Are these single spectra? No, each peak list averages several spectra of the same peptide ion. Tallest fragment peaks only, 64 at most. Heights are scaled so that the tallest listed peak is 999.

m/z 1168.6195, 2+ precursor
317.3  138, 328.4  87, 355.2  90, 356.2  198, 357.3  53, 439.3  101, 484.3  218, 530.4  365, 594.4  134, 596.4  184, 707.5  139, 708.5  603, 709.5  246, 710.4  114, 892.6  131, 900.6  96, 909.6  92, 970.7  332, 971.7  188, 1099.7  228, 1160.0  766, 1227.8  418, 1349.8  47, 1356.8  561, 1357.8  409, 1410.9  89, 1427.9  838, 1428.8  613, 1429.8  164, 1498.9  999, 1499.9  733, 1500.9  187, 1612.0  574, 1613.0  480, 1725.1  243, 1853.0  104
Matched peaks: y_14 (1498.9) | y_13 (1427.9) | precursor-18^2 (1160.0) | y_14 iso1 (1499.9) | y_13 iso1 (1428.8) | b_7-17 (708.5) | y_15 (1612.0) | y_12 (1356.8) | y_15 iso1 (1613.0) | y_11 (1227.8) | y_12 iso1 (1357.8) | y_5 (530.4) | y_9 (970.7) | b_7-17 iso1 (709.5) | y_16 (1725.1) | y_10 (1099.7) | b_5 (484.3) | b_4 (356.2) | y_9 iso1 (971.7) | b_7-18 (707.5) | y_3 (317.3) | b_6-18 (594.4) | b_9-17 (892.6) | y_17 (1853.0) | b_9 (909.6) | a_4 (328.4) | b_4 iso1 (357.3) | b_13-17 (1349.8)
Candidate: QGGIQQLLAAEQEAQQIVNAAR, 99%
Elemental formula: C98H166N32O34
Monoisotopic mass: 2335.2244 Da
Matched intensity: 91%
Order not fixed by the main ion series: Q1-I4, A14-I17, V18-N19, A20-R22

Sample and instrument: The analysed material came from Zea mays. Spectra were acquired by HCD fragmentation. Fragment m/z values are accurate only to about 0.5.